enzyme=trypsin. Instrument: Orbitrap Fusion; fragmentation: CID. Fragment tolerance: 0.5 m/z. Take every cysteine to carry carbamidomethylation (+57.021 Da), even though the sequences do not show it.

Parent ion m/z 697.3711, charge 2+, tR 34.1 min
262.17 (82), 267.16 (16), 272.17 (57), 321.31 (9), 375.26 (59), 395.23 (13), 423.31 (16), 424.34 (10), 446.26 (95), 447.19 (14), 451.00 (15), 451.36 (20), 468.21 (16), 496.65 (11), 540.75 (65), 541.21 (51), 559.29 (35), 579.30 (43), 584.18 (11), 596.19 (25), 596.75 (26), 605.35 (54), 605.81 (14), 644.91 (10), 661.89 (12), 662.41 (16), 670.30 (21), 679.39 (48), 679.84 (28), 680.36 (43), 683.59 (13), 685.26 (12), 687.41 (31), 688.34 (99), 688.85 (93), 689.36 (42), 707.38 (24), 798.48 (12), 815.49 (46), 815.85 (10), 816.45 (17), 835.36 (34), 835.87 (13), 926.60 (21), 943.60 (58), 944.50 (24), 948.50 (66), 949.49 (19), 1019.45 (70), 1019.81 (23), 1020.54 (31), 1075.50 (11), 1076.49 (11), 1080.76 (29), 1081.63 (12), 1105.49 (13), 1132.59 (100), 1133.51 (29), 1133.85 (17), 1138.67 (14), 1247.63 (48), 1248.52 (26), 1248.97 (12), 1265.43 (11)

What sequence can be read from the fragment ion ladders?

The precursor at m/z 697.3711, charge 2+, has a neutral mass of 1392.728 Da.

y ions, from the C-terminus, starting at water plus a proton (19.018):
y2 262.17: +243.15 = maybe D + K/Q, or E + N, or G + W, or R + S; order not shown
y3 375.26: +113.09 = L/I
y4 446.26: +71.00 = A
y5 559.29: +113.03 = L/I
y6 687.41: +128.12 = K/Q
y7 815.49: +128.08 = K/Q
y8 943.60: +128.11 = K/Q
MH+ exceeds the last y ion by 450.13, corresponding to residues left unassigned

b fragments, read from the N-terminus, starting with one proton (1.007):
b? 451.36: +450.35 = residues left unassigned
b? 579.30: +127.94 = K/Q
b? 707.38: +128.08 = K/Q
b? 835.36: +127.98 = K/Q
b? 948.50: +113.14 = L/I
b? 1019.45: +70.95 = A
b? 1132.59: +113.14 = L/I
b? 1247.63: +115.04 = D
MH+ minus water minus the last b ion: 128.09 = K/Q

Partial sequence: <gap 450.35>(K/Q)(K/Q)(K/Q)LALD(K/Q). L stands for leucine or isoleucine, which have the same mass.

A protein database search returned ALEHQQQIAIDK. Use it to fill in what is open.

450.35: ALEH, 450.223 by calculation
Peptide mass: 1392.736 Da (calculated).

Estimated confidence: 99%
Fragment ions:
1132.59	b10
688.34	prec-H2O²⁺
446.26	y4
262.17	y2
1019.45	b9
948.50	b8
540.75	y9²⁺
375.26	y3
943.60	y8
605.35	y10²⁺
1247.63	b11
815.49	y7
579.30	b5
559.29	y5
835.36	b7
687.41	y6
1133.51	b10+i
1248.52	b11+i
707.38	b6
944.50	y8+i
451.36	b4
949.49	b8+i
423.31	a4
447.19	y4+i
661.89	y11²⁺
798.48	y7-NH3